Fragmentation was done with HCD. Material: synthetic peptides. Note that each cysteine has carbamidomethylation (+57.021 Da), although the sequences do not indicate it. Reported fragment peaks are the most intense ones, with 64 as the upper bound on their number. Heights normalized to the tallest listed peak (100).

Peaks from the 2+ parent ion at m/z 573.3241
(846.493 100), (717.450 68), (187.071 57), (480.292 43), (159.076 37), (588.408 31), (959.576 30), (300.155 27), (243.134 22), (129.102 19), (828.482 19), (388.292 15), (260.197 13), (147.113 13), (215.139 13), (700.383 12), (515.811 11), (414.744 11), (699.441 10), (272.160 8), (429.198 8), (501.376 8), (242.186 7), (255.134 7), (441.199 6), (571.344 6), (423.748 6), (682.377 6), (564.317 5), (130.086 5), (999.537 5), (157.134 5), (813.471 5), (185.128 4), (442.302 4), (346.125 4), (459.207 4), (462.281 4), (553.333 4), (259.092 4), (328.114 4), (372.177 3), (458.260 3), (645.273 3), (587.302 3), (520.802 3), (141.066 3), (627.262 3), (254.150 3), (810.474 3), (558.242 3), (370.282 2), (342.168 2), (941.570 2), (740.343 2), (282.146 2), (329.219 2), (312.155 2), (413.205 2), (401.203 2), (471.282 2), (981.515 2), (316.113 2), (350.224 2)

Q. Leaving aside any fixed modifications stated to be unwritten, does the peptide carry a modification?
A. No modifications to list.

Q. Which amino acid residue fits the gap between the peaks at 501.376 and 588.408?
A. Spacing 87.032 -> serine (S), residue mass 87.032.

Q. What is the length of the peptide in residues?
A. Its length is 10 residues.

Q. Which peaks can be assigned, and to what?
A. 147.113 [y1], 260.197 [y2], 388.292 [y3], 501.376 [y4], 588.408 [y5], 717.450 [y6], 846.493 [y7], 423.748 [y7²⁺], 959.576 [y8], 480.292 [y8²⁺], 515.811 [y9²⁺], 187.071 [b2], 300.155 [b3], 429.198 [b4], 558.242 [b5], 645.273 [b6], 999.537 [b9], 129.102 [y1-H2O], 130.086 [y1-NH3], 242.186 [y2-H2O], 370.282 [y3-H2O], 699.441 [y6-H2O], 350.224 [y6-H2O²⁺], 828.482 [y7-H2O], 414.744 [y7-H2O²⁺], 941.570 [y8-H2O], 471.282 [y8-H2O²⁺], 282.146 [b3-H2O], 627.262 [b6-H2O], 740.343 [b7-H2O], 159.076 [a2], 272.160 [a3], 401.203 [a4], 564.317 [p-H2O²⁺], 157.134 [int. AL-CO], 185.128 [int. AL], 215.139 [int. LE-CO], 243.134 [int. LE], 259.092 [int. EE], 328.114 [int. EES-H2O], 329.219 [int. SLK], 346.125 [int. EES], 372.177 [int. LEE], 442.302 [int. SLKL], 458.260 [int. ESLK], 459.207 [int. LEES]

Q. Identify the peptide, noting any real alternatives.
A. DALEESLKLK
How sure: 0.99

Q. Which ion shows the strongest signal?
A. m/z 846.493 is y7: the last 7 residues (EESLKLK), charge 1+.

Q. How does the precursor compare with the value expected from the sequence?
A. The theoretical value, m/z 573.3243, yields a relative error of -0.3 ppm.

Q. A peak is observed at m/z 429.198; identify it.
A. The peak at m/z 429.198 belongs to b4, i.e. the first 4 residues (DALE), charge 1+.